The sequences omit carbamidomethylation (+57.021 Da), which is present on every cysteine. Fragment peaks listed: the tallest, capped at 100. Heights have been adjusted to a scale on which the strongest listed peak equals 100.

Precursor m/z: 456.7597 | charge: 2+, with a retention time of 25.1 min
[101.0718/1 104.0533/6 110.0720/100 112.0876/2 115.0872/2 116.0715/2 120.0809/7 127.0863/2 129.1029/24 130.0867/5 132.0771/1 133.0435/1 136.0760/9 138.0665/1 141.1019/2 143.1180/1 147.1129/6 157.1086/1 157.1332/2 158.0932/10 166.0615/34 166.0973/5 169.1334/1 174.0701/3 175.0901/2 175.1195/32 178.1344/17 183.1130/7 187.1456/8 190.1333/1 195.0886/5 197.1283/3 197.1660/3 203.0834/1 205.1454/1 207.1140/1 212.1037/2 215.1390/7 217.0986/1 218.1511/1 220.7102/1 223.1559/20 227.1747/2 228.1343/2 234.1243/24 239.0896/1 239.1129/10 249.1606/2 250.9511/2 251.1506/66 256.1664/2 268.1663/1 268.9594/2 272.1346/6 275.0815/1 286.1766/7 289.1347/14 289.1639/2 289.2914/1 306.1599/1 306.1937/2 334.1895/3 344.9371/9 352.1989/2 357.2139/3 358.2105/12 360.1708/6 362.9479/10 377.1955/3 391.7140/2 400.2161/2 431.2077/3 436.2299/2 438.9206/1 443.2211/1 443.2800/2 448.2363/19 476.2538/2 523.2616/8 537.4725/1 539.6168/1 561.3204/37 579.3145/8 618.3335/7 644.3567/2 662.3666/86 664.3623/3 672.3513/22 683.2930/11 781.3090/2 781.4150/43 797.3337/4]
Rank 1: LHTIAAMR
Match probability: 99%
Alternative assignments: none
PTMs: none | Calculated mass: 911.5011 Da | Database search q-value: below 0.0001 | From protein: Uncharacterized protein (FUT82_10905, A0A0B7GVF9) | Neutral mass: 911.505 Da | Order taken from the database: none
Peak assignments: 104.0533 is imm M | 110.0720 is imm H | 112.0876 is imm R-NH3 | 157.1086 is y1-H2O | 158.0932 is y1-NH3 | 175.0901 is int AM-CO | 175.1195 is y1 | 187.1456 is int TI-CO | 197.1283 is int TI-H2O | 203.0834 is int AM | 215.1390 is int TI | 223.1559 is a2 | 239.1129 is int HT | 251.1506 is b2 | 256.1664 is int IAA | 268.1663 is int TIA-H2O | 286.1766 is int TIA | 289.1347 is y2-NH3 | 306.1599 is y2 | 334.1895 is b3-H2O | 352.1989 is b3 | 357.2139 is int TIAA | 360.1708 is y3-NH3 | 377.1955 is y3 | 400.2161 is y7²⁺ | 431.2077 is y4-NH3 | 448.2363 is y4 | 561.3204 is y5 | 644.3567 is y6-H2O | 662.3666 is y6 | 781.4150 is y7-H2O
Likely co-fragmented peptide: LNCSFNR/2 at m/z 455.72, with 228.1343 is b2 | 289.1639 is y2 | 436.2299 is y3 | 523.2616 is y4 | 683.2930 is y5 | 797.3337 is y6

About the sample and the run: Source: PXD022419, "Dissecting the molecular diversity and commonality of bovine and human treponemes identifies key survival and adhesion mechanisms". Conditions of this sample: material: cell pellet. The protein sample was treated with trypsin for digestion. Instrument of acquisition: Q Exactive.